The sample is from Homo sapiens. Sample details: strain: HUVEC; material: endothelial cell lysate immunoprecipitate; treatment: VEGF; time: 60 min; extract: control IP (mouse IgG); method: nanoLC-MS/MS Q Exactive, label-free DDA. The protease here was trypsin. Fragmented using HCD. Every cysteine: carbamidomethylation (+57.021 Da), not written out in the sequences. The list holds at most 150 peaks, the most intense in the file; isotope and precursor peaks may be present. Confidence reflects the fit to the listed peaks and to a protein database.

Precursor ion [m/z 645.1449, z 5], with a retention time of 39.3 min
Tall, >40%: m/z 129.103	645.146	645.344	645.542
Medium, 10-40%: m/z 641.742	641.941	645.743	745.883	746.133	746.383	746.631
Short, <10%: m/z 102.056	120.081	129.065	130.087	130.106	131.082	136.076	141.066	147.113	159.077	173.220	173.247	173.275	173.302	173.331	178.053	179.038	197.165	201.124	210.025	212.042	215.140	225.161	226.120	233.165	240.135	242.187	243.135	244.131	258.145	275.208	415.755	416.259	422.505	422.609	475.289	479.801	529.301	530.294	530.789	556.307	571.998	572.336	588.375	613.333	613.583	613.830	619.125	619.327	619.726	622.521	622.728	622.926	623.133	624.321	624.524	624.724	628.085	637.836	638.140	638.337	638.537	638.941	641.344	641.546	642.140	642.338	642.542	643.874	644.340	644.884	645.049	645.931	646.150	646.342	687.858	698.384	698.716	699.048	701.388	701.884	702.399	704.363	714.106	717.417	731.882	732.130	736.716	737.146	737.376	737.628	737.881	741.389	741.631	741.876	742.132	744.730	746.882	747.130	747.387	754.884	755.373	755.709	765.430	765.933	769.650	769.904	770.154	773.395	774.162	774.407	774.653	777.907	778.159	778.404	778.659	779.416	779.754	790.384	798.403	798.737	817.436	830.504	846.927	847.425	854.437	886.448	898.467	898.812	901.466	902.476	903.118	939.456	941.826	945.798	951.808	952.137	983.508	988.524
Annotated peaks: 102.06 E immonium, 129.10 y1-H2O+, 130.09 y1-NH3+, 130.11 y1-H2O+ M+1, 136.08 Y immonium, 147.11 y1+, 225.16 b2-NH3+, 242.19 b2+, 275.21 y2+, 415.76 y7++, 416.26 y7++ M+1, 475.29 y4+, 479.80 y8++, 529.30 b5+, 572.00 y15+++, 572.34 y15+++ M+1, 588.38 y5+, 641.55 prec-H2O^5, 641.74 prec-NH3^5, 641.94 prec-NH3^5 M+1, 642.14 prec-NH3^5 M+2, 642.34 prec-NH3^5 M+3, 645.15 prec^5, 645.34 prec^5 M+1, 645.54 prec^5 M+2, 645.74 prec^5 M+3, 698.38 y18+++, 698.72 y18+++ M+1, 699.05 y18+++ M+2, 701.39 y12++, 701.88 y12++ M+1, 717.42 y6+, 755.37 b20+++, 755.71 b20+++ M+1, 765.43 y13++, 765.93 y13++ M+1, 790.38 b14++, 830.50 y7+, 846.93 b15++, 847.43 b15++ M+1, 886.45 b8+, 898.47 y23+++
Rank 1: LKGTEDELDKYSEALKDAQEKLELAEKK
Probability: 99%
Modifications: none | Molecular formula: C140H233N35O51 | Precursor error: +5.2 ppm | Explained intensity: 61% | Neutral mass: 3220.688 Da | Order not shown by the fragments: L1-K2, G3-E5, D6-L8, D9-K10, Y11-E13, D17-E20, A25-E26